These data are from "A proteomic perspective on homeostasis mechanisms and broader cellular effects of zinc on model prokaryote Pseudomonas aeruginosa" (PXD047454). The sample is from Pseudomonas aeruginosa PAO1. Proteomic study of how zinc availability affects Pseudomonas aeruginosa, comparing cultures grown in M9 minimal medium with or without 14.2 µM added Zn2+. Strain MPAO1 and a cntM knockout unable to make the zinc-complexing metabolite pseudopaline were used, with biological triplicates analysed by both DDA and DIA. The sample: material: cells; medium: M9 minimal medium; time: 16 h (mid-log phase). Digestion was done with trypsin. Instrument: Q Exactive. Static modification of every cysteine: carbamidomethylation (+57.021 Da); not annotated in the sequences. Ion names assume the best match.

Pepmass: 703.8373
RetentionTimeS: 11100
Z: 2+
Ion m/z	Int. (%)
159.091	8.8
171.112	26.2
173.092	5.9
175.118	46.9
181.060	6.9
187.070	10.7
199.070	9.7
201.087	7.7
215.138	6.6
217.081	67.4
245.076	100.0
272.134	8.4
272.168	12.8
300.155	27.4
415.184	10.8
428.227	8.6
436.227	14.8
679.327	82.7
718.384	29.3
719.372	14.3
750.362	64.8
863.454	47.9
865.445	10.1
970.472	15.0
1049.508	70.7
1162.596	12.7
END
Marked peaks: b(2) (245.076) | y(5) (679.327) | y(9) (1049.508) | a(2) (217.081) | y(6) (750.362) | y(7) (863.454) | y(1) (175.118) | ELG internal (300.155) | LG internal (171.112) | y(3) (436.227) | y(10) (1162.596) | b(4) (415.184) | GE internal (187.070) | Imm-W (159.091) | LAGW internal (428.227) | y(2)-NH3 (272.134)
First choice: DELGELAGWFNR
ID confidence: secure
Modified residues: none
Molecular formula: C63H91N17O20
Explained intensity: 84%
Bonds covered: 8 of 11
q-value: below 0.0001
Protein's organism: Pseudomonas aeruginosa
Neutral mass: 1405.660 Da
Order not shown by the fragments: D1-E2, G8-W9, F10-N11